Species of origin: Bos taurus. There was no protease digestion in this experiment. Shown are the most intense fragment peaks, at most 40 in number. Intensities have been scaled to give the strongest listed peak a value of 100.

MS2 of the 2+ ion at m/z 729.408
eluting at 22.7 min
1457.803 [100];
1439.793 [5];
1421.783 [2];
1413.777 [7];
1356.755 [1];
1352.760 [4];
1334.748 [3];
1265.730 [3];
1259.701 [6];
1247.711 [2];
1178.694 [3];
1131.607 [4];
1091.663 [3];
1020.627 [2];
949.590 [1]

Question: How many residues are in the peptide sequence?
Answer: 15 residues.

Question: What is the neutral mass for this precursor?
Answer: 1456.801 Da. Working: subtract the proton mass 1.00728 from the m/z, then multiply by 2.

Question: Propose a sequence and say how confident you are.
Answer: TPKPKRAAVAASSSS
Match probability: 0.99

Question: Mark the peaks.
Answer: 949.590 b(9), 1020.627 b(10), 1091.663 b(11), 1131.607 y(12), 1178.694 b(12), 1247.711 b(13)-H2O, 1259.701 y(13), 1265.730 b(13), 1334.748 b(14)-H2O, 1352.760 b(14), 1356.755 y(14), 1457.803 precursor